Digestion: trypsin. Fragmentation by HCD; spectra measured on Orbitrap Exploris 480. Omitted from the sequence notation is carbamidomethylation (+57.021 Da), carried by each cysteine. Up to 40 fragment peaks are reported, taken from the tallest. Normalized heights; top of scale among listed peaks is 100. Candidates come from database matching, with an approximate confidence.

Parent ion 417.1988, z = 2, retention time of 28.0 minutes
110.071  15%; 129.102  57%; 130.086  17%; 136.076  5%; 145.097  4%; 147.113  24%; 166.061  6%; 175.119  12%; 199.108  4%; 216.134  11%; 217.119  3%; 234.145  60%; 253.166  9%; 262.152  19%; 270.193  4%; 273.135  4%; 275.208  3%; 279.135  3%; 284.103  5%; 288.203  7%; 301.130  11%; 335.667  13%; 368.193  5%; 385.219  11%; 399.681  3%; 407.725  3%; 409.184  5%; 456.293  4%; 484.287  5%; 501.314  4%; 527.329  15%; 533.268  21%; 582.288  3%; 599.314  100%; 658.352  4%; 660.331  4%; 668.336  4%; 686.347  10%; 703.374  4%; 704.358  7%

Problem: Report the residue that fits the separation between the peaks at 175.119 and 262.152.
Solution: The spacing of 87.033 matches serine (S), whose residue mass is 87.032.

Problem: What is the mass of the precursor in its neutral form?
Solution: Multiplying (m/z − 1.00728) by 2 gives a neutral mass of 832.383 Da.

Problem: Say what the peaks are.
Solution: Imm-H at 110.071; Imm-Y at 136.076; y1 at 175.119; y2 at 262.152; a2 at 273.135; b2 at 301.130; y6(2+) at 335.667; y5 at 533.268

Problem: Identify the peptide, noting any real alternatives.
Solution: YHGVDSR (highly likely)

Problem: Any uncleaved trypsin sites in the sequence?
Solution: No missed cleavages.

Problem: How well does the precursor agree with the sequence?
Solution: The m/z should be 417.1987 in theory, so the error is +0.3 ppm.

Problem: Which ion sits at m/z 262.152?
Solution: m/z 262.152 is labelled y2, which refers to the last 2 residues (SR), charge 1+.